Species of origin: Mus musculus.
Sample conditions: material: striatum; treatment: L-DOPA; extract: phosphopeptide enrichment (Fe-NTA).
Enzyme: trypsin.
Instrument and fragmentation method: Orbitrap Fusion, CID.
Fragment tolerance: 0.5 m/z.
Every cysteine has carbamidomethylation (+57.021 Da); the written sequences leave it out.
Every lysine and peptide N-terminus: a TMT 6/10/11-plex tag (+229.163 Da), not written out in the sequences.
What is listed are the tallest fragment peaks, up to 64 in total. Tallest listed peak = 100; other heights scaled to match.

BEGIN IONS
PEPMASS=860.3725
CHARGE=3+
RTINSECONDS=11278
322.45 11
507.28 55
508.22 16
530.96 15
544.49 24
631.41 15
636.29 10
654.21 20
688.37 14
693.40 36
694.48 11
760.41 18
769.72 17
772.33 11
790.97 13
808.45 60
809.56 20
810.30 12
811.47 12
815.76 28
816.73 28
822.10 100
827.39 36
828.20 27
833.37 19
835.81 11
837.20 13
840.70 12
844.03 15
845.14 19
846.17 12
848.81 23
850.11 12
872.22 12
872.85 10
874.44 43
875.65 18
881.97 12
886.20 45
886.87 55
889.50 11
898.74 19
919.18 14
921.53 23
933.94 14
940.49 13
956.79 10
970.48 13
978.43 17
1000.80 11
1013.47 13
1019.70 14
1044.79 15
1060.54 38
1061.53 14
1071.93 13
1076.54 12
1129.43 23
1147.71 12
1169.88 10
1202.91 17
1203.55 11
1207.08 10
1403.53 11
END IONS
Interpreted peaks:
* 507.28 = y5
* 508.22 = y5 iso1
* 544.49 = b3
* 631.41 = b4
* 636.29 = y6
* 688.37 = b5
* 693.40 = y7
* 694.48 = y7 iso1
* 760.41 = y14²⁺
* 808.45 = y8
* 809.56 = y8 iso1
* 827.39 = parent-H3PO4³⁺
* 874.44 = b6
* 886.87 = b13²⁺
* 921.53 = y9
* 1060.54 = b7
* 1061.53 = b7 iso1
* 1129.43 = b19²⁺
* 1147.71 = b8
Best candidate: SNISGWWSS[Phospho]DDNLDGEGGAFR, 90%; or SNISGWWS[Phospho]SDDNLDGEGGAFR, 10%
The peaks do not settle the modification site.
Mods: phosphorylation on S9
Formula: C105[13C]4H157N29[15N]O41P
Mass error: -0.3 ppm
Explained intensity: 40%
Backbone bonds with an ion: 12 of 20
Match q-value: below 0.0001
Residues the ladder does not order: S1-I3, S9-N12, G17-A19, F20-R21